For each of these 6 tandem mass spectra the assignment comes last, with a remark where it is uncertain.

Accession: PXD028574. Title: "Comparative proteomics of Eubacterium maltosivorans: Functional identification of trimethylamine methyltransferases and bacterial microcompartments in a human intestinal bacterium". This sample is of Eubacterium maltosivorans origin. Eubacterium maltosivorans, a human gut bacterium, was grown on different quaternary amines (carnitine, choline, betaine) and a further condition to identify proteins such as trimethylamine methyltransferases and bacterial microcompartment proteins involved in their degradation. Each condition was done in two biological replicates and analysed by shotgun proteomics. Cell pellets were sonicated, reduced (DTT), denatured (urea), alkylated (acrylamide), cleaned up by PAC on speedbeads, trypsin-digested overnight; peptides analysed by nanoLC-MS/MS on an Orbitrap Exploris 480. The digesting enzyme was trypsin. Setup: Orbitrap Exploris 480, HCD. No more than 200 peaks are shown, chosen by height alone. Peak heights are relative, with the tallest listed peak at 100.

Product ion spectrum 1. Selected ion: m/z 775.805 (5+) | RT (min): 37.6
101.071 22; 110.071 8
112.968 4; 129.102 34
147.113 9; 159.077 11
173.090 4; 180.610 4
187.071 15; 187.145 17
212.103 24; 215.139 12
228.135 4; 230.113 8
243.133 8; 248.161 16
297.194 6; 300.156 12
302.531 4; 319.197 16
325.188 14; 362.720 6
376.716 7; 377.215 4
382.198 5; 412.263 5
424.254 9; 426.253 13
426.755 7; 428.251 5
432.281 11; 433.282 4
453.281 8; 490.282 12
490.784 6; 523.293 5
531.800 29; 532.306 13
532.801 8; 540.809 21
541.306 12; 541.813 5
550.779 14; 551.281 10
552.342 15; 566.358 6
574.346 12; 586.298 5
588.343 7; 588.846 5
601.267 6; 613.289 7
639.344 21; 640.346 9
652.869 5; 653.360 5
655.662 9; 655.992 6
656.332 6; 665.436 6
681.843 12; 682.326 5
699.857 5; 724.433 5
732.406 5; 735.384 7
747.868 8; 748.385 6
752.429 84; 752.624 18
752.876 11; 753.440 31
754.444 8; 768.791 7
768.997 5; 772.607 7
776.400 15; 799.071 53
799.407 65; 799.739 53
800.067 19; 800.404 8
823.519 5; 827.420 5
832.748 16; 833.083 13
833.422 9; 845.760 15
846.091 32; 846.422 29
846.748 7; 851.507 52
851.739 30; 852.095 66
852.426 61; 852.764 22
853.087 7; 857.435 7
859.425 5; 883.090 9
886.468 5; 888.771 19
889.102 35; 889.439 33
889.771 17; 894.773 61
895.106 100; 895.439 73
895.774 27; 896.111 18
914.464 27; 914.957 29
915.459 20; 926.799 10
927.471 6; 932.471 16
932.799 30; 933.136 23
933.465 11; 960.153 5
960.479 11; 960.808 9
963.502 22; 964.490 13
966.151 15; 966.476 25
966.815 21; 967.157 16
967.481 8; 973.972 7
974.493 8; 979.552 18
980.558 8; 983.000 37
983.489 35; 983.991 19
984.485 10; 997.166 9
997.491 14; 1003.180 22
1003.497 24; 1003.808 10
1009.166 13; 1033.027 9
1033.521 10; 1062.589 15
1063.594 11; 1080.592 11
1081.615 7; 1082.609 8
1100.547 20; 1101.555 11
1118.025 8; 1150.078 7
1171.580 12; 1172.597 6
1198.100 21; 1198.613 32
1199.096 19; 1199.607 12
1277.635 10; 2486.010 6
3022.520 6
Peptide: DALKPNLVQTLEGTPSFVHGGPFANIAHGC(+71.04)NSVIATK
Estimated probability: 0.70
Could also be: none
Marked peaks: 895.106 is y26+++ isotope; 752.429 is b7; 895.439 is y26+++ 2nd isotope; 799.407 is y23+++ isotope; 894.773 is y26+++; 799.071 is y23+++; 799.739 is y23+++ 2nd isotope; 851.507 is b8; 983.000 is y19++; 129.102 is y1-H2O; 932.799 is y27+++ isotope; 531.800 is b10-H2O++; 895.774 is y26+++ 3rd isotope; 914.464 is y18++; 212.103 is internal-PN; 933.136 is y27+++ 2nd isotope; 101.071 is immonium Q; 963.502 is y9; 540.809 is b10++; 1198.100 is y23++; 639.344 is b6; 1100.547 is y10; 800.067 is y23+++ 3rd isotope; 979.552 is b9; 187.145 is internal-TL-CO; 832.748 is y24+++; 319.197 is y3; 932.471 is y27+++; 248.161 is y2; 1062.589 is b10-H2O; 966.151 is y28+++; 187.071 is b2; 550.779 is y10++; 325.188 is internal-PNL; 532.306 is b10-H2O++ isotope; 833.083 is y24+++ isotope; 426.253 is b8++; 215.139 is internal-TL; 541.306 is b10++ isotope; 300.156 is b3; 1171.580 is y11; 490.282 is b9++; 1101.555 is y10 isotope; 933.465 is y27+++ 3rd isotope; 159.077 is a2; 432.281 is y4; 1063.594 is b10-H2O isotope; 1080.592 is b10; 551.281 is y10++ isotope; 424.254 is internal-PNLV; 655.662 is y19+++; 147.113 is y1; 833.422 is y24+++ 2nd isotope; 640.346 is b6 isotope; 453.281 is internal-LKPN; 243.133 is internal-LE; 110.071 is immonium H; 230.113 is internal-QT; 980.558 is b9 isotope; 735.384 is y14++; 376.716 is b7++; 973.972 is y19-H2O++; 426.755 is b8++ isotope; 588.343 is b11-H2O++; 857.435 is y16++; 490.784 is b9++ isotope; 656.332 is y19+++ 2nd isotope; 655.992 is y19+++ isotope; 541.813 is b10++ 2nd isotope; 653.360 is b12-NH3++; 724.433 is a7; 699.857 is y13++; 586.298 is y11++; 428.251 is b4; 652.869 is b12-H2O++; 588.846 is b11-H2O++ isotope; 228.135 is internal-NL; 377.215 is b7++ isotope; 433.282 is y4 isotope; 173.090 is internal-AT

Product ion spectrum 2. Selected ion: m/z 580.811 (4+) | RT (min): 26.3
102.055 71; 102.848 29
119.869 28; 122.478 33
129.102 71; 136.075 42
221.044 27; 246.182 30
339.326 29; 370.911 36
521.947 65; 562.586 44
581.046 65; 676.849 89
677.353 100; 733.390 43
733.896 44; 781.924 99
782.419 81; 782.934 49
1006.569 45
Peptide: VDLSTLEPLTAC(+71.04)PHSPDKVVK
Estimated probability: 0.35
Could also be: none
Marked peaks: 677.353 is y12++ isotope; 781.924 is y14++; 676.849 is y12++; 129.102 is y1-H2O; 102.055 is immonium E; 1006.569 is y9; 733.896 is y13++ isotope; 733.390 is y13++; 246.182 is y2

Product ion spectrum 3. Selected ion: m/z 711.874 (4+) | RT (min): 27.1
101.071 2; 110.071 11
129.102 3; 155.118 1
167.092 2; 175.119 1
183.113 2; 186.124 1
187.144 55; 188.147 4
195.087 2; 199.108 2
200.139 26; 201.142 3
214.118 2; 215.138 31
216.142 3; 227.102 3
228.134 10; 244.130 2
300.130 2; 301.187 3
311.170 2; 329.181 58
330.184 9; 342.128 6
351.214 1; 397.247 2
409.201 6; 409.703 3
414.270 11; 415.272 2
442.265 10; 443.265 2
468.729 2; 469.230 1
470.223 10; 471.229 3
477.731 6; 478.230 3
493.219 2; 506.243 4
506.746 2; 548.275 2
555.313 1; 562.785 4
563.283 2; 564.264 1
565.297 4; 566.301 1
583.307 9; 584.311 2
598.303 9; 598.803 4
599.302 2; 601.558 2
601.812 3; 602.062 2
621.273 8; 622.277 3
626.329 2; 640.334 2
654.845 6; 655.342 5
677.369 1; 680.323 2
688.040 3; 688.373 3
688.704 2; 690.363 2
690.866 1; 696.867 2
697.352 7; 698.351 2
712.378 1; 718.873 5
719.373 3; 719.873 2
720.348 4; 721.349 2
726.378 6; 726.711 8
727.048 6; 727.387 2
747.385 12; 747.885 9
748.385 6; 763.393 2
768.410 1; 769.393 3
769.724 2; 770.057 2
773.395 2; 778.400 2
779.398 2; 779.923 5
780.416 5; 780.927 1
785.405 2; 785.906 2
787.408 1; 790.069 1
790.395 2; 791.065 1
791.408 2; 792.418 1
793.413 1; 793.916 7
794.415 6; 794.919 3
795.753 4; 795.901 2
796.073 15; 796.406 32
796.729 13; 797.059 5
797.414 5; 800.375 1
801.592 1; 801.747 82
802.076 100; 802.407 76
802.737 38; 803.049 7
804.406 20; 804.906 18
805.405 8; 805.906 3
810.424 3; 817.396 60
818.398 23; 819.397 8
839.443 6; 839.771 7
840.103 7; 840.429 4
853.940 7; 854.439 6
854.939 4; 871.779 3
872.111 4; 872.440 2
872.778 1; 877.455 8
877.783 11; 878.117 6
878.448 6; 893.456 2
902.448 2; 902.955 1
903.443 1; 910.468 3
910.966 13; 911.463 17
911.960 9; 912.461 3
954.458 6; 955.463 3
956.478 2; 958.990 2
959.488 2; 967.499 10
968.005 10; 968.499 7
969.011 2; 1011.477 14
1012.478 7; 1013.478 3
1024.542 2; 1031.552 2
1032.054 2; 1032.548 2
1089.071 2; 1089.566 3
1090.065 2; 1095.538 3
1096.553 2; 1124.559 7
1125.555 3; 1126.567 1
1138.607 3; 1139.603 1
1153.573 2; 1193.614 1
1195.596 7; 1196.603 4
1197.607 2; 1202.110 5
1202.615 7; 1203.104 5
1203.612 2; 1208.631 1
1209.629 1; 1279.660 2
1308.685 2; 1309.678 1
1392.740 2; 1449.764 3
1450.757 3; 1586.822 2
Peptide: TLNIPEDKLNVNGGAIALGHPVGASGC(+71.04)R
Estimated probability: 0.70
Could also be: none
Marked peaks: 802.076 is y24+++ isotope; 801.747 is y24+++; 802.407 is y24+++ 2nd isotope; 817.396 is y8; 329.181 is b3; 187.144 is a2; 802.737 is y24+++ 3rd isotope; 215.138 is b2; 200.139 is internal-LN-CO; 818.398 is y8 isotope; 804.406 is y17++; 804.906 is y17++ isotope; 911.463 is y19++ isotope; 1011.477 is y10; 910.966 is y19++; 747.385 is y16++; 110.071 is immonium H; 414.270 is a4; 877.783 is y26+++ isotope; 228.134 is internal-LN; 968.005 is y20++ isotope; 967.499 is y20++; 470.223 is internal-PEDK; 442.265 is b4; 583.307 is internal-PEDKL; 911.960 is y19++ 2nd isotope; 598.303 is y12++; 747.885 is y16++ isotope; 330.184 is b3 isotope; 805.405 is y17++ 2nd isotope; 726.711 is y22+++ isotope; 621.273 is y6; 877.455 is y26+++; 819.397 is y8 2nd isotope; 697.352 is internal-PEDKLN; 839.771 is y25+++ isotope; 840.103 is y25+++ 2nd isotope; 1202.615 is y24++ isotope; 1012.478 is y10 isotope; 1195.596 is y12; 1124.559 is y11; 853.940 is y18++; 968.499 is y20++ 2nd isotope; 409.201 is y8++; 748.385 is y16++ 2nd isotope; 342.128 is internal-PED; 654.845 is y13++; 854.439 is y18++ isotope; 954.458 is y9; 727.048 is y22+++ 2nd isotope; 878.117 is y26+++ 2nd isotope; 878.448 is y26+++ 3rd isotope; 477.731 is y9++; 839.443 is y25+++; 726.378 is y22+++; 718.873 is y15++; 1202.110 is y24++; 655.342 is y13++ isotope; 506.243 is y10++; 598.803 is y12++ isotope; 562.785 is y11++; 720.348 is y7; 188.147 is a2 isotope; 854.939 is y18++ 2nd isotope; 1196.603 is y12 isotope; 805.906 is y17++ 3rd isotope; 769.393 is y23+++; 1125.555 is y11 isotope; 719.373 is y15++ isotope; 478.230 is y9++ isotope; 227.102 is internal-PE; 912.461 is y19++ 3rd isotope; 688.373 is y21+++ isotope; 688.040 is y21+++; 955.463 is y9 isotope; 471.229 is internal-PEDK isotope; 1089.566 is y22++ isotope; 1013.478 is y10 2nd isotope; 216.142 is b2 isotope; 622.277 is y6 isotope; 1138.607 is b10; 409.703 is y8++ isotope; 201.142 is internal-LN-CO isotope; 301.187 is a3; 244.130 is internal-DK; 1032.054 is y21++ isotope; 690.363 is y14++; 563.283 is y11++ isotope; 584.311 is internal-PEDKL isotope; 167.092 is internal-GH-CO; 769.724 is y23+++ isotope; 688.704 is y21+++ 2nd isotope; 443.265 is b4 isotope; 727.387 is y22+++ 3rd isotope; 311.170 is b3-H2O; 506.746 is y10++ isotope; 698.351 is internal-PEDKLN isotope; 721.349 is y7 isotope; 770.057 is y23+++ 2nd isotope; 1031.552 is y21++; 300.130 is internal-NGGA; 1089.071 is y22++; 199.108 is internal-PE-CO; 599.302 is y12++ 2nd isotope; 493.219 is y4; 959.488 is y20-NH3++ isotope; 902.448 is y19-NH3++; 1032.548 is y21++ 2nd isotope; 1153.573 is y23++; 1308.685 is y13; 795.901 is y17-NH3++; 1090.065 is y22++ 2nd isotope; 468.729 is y9-H2O++; 415.272 is a4 isotope; 195.087 is internal-GH; 719.873 is y15++ 2nd isotope; 1197.607 is y12 2nd isotope; 214.118 is internal-NV; 958.990 is y20-NH3++; 186.124 is internal-NV-CO; 690.866 is y14++ isotope; 175.119 is y1; 902.955 is y19-NH3++ isotope; 1126.567 is y11 2nd isotope; 1309.678 is y13 isotope; 469.230 is y9-H2O++ isotope; 800.375 is y8-NH3; 1139.603 is b10 isotope

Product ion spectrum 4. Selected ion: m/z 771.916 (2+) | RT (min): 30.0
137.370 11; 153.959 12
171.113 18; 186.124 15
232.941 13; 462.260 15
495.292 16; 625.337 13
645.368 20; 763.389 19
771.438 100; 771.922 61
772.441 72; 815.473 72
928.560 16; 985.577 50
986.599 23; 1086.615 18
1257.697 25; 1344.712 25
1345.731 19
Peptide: PTSGNTGIGLASVAAAR
Estimated probability: 0.90
Could also be: none
Elemental formula: C64H111N21O23; Bond coverage: 7 of 16
Marked peaks: 815.473 is y9; 985.577 is y11; 1257.697 is y14; 1344.712 is y15; 645.368 is y7; 763.389 is precursor-NH3++; 171.113 is a2; 1086.615 is y12; 928.560 is y10

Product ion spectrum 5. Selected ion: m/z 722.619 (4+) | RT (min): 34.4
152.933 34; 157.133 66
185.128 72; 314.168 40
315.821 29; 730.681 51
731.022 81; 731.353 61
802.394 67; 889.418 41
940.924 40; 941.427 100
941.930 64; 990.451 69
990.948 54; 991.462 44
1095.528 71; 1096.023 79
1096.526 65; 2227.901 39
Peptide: ALELGLTPIVCC(+71.04)GETLEEREGGKAEAK
Estimated probability: 0.40
Could also be: none
Marked peaks: 731.022 is y20+++ isotope; 1096.023 is y20++ isotope; 185.128 is b2; 1095.528 is y20++; 990.451 is y18++; 802.394 is y15++; 157.133 is a2; 1096.526 is y20++ 2nd isotope; 731.353 is y20+++ 2nd isotope; 990.948 is y18++ isotope; 730.681 is y20+++; 889.418 is y16++; 940.924 is y17++; 314.168 is b3

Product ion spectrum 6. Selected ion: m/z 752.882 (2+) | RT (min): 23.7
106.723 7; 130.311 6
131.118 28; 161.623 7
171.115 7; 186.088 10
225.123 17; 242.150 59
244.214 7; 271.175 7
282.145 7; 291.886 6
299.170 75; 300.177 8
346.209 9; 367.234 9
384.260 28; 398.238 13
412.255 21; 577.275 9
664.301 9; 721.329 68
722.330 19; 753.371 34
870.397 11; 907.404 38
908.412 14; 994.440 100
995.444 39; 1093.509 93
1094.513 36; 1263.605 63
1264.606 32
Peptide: LQGIVSWGSGC(+71.04)AQK
Estimated probability: 0.70
Could also be: none
Marked peaks: 994.440 is y9; 1093.509 is y10; 299.170 is b3; 721.329 is y7; 1263.605 is y12; 242.150 is b2; 995.444 is y9 isotope; 907.404 is y8; 1094.513 is y10 isotope; 1264.606 is y12 isotope; 384.260 is a4; 412.255 is b4; 722.330 is y7 isotope; 225.123 is b2-NH3; 908.412 is y8 isotope; 398.238 is internal-QGIV; 186.088 is internal-QG; 664.301 is y6; 577.275 is y5; 346.209 is y3; 300.177 is b3 isotope; 271.175 is a3; 282.145 is b3-NH3